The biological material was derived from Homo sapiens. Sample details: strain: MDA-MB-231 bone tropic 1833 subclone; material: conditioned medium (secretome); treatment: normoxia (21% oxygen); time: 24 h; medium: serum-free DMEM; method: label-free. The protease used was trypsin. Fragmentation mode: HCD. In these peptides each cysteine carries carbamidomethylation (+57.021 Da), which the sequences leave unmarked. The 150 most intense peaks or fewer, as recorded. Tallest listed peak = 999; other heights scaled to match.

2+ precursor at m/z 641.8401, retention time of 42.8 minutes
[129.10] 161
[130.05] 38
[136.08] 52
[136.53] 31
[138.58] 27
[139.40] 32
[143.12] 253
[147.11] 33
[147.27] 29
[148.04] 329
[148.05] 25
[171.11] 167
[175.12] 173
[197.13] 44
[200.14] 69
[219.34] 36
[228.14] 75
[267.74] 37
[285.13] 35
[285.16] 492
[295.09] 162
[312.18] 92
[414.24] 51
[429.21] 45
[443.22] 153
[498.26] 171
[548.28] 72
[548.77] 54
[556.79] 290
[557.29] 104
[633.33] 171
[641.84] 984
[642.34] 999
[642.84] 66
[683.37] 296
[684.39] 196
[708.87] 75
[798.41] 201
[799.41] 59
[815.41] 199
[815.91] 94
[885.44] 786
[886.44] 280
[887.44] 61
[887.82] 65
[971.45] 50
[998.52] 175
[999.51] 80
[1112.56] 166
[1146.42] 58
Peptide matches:
- GINLSDGKWHR [firm, 99%]
Molecular formula: C56H87N19O16
Calculated mass: 1281.6578 Da
Precursor mass error: +6.1 ppm
Explained intensity: 75%
Bonds covered: 8 of 10
Source protein: Collagen alpha-1(V) chain (COL5A1, P20908)
Taxon: Homo sapiens
Neutral mass: 1281.666 Da
Order not fixed by the main ion series: G1-I2, G7-K8
Peaks accounted for: 143.12 a2; 171.11 b2; 175.12 y1; 200.14 int. IN-28; 228.14 int. IN; 285.16 b3; 312.18 y2; 443.22 y7^2+; 498.26 y3; 548.28 y9-17^2+; 556.79 y9^2+; 557.29 y9^2+ isotope; 633.33 parent-17^2+; 641.84 parent^2+; 642.34 parent^2+ isotope; 683.37 y5; 798.41 y6; 799.41 y6 isotope; 885.44 y7; 886.44 y7 isotope; 887.44 y7 2nd isotope; 998.52 y8; 1112.56 y9